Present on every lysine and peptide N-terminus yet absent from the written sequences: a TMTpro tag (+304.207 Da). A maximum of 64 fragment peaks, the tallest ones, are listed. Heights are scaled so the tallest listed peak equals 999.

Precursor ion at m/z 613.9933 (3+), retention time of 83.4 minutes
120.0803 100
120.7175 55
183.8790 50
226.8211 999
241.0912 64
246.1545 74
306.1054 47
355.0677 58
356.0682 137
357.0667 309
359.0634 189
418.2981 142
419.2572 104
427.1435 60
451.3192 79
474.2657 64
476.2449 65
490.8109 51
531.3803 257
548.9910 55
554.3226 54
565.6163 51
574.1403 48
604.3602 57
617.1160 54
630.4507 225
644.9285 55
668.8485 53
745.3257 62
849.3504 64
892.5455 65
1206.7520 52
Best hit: LIVFDVDEETEAR
Certainty: high
Modifications: only the fixed ones
Chemical formula: C75[13C]7H131N17[15N]2O28
Error: -0.3 ppm
Matched intensity: 26%
Bonds covered: 7 of 12
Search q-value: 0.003
Labelled peaks: 531.38 = b2, 630.45 = b3, 418.30 = b1, 120.08 = Imm-F, 246.15 = y2, 892.55 = b5, 476.24 = y4, 849.35 = y7

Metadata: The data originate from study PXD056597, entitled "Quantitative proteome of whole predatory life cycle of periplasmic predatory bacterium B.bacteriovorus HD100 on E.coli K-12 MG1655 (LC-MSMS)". Sampled organism(s): Bdellovibrio bacteriovorus HD100. Conditions of this sample: strain: HD100 and K-12 MG1655; material: cell pellet; genotype: wild type; medium: Ca/HEPES buffer. Digestion was done with trypsin. Measured on Orbitrap Fusion Lumos.